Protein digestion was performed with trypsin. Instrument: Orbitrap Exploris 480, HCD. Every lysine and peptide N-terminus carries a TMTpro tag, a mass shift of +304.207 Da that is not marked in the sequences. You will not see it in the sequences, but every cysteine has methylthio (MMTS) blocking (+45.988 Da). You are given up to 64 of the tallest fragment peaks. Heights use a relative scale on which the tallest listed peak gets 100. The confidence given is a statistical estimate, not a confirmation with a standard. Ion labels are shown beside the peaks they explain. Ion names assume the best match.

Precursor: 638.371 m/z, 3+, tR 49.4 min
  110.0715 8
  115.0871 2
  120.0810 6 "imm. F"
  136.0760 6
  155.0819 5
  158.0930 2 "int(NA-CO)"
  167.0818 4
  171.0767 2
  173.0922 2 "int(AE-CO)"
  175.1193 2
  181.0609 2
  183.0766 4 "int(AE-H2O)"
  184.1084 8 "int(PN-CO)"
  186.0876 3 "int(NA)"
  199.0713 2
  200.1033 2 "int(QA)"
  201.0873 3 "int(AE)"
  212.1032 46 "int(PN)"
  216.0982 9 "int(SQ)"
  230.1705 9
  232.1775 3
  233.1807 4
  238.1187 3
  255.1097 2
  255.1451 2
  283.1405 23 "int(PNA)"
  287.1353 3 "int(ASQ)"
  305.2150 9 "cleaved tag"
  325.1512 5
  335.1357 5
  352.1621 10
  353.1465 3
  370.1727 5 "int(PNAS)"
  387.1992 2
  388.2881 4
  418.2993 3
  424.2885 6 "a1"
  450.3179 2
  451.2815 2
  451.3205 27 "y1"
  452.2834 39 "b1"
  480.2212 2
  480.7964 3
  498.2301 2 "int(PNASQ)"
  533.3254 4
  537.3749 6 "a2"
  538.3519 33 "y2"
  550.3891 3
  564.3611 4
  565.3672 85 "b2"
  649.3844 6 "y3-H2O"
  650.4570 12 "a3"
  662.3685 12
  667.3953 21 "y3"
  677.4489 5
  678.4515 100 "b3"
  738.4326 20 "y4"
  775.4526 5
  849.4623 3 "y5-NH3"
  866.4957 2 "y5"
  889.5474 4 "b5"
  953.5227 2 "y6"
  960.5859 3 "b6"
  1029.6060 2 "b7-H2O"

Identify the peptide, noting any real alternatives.
#1 FLIPNASQAESK, probability 0.99

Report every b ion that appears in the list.
b1, b2, b3, b5 and b6.

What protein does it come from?
14-3-3 protein zeta/delta (YWHAZ, P63104), residues 104 to 115.

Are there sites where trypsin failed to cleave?
Missed cleavages: none.